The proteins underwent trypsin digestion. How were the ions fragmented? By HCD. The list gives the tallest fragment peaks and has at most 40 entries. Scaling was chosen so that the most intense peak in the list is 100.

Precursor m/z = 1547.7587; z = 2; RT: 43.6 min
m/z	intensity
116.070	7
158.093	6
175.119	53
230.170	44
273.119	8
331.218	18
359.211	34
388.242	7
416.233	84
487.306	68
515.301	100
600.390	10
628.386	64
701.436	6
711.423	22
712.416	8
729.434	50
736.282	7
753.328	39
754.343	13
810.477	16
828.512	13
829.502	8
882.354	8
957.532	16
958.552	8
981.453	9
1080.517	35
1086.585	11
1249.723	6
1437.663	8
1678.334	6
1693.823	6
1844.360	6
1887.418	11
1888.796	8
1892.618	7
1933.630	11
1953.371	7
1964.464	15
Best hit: (tmt)-EGVITVEEGTGLQDELDVVEGMQFDR (confidence 90%)
Formula: C129[13C]4H213N32[15N]O49S
Calculated monoisotopic mass: 3093.5015 Da
Mass error: +0.4 ppm
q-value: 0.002
Neutral mass: 3093.503 Da
Stretches of unproven order: V6-E8, G9-D14, E15-D17, V18-E20, G21-D25
Fragment matches: y1 175.119 | y6 753.328 | y9 1080.517 | y12 1437.663 | b1 359.211 | b2 416.233 | b3 515.301 | b4 628.386 | b5 729.434 | b8 1086.585 | y1-NH3 158.093 | y2-NH3 273.119 | b5-H2O 711.423 | a1 331.218 | a2 388.242 | a3 487.306 | a4 600.390 | a5 701.436 | intact tag 230.170